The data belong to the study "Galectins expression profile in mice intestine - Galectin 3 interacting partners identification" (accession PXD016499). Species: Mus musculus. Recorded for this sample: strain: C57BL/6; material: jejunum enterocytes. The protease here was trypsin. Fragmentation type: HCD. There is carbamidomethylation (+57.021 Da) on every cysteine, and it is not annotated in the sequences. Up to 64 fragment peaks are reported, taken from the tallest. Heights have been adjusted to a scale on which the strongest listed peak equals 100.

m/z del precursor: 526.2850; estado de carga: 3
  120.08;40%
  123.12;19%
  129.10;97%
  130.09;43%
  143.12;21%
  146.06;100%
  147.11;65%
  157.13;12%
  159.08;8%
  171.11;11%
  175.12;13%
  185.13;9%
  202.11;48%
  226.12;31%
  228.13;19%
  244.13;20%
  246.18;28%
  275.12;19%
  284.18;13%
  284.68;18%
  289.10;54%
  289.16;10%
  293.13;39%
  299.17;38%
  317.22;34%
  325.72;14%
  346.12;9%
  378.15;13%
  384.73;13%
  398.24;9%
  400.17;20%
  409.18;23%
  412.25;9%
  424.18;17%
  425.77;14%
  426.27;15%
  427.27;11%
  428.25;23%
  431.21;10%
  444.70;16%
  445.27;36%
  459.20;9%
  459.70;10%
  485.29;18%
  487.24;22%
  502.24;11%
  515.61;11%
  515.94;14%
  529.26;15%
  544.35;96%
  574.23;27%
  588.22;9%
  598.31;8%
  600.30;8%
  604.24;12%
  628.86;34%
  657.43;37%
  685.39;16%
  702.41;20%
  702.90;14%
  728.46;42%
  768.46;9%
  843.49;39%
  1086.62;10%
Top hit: [+42.0106]-MFGIDKDAIVQAVK (highly likely, 90%)
Modifications: acetylation on the N-terminus | Chemical formula: C71H117N17O21S | Calculated monoisotopic mass: 1575.8331 Da | Error: +0.1 ppm | Backbone bonds with an ion: 10 of 13 | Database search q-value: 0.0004 | Protein match: Transketolase (Tkt, P40142) | Location: 604-617 | Precursor neutral mass: 1575.833 Da | Order not shown by the fragments: M1-F2, I4-K6
What each peak is: {"Imm-F": 120.08, "y_1-H2O": 129.10, "y_1-NH3": 130.09, "int. GI-CO": 143.12, "a_1": 146.06, "y_1": 147.11, "int. AI-CO": 157.13, "int. GI": 171.11, "int. AI": 185.13, "int. VQ": 228.13, "int. DK": 244.13, "y_2": 246.18, "a_2": 293.13, "int. VQA": 299.17, "y_3": 317.22, "b_3": 378.15, "int. VQAV": 398.24, "int. AIVQ": 412.25, "y_4-H2O": 427.27, "y_4-NH3": 428.25, "y_4": 445.27, "y_5": 544.35, "y_12^2+": 628.86, "y_6": 657.43, "y_7": 728.46, "y_8": 843.49}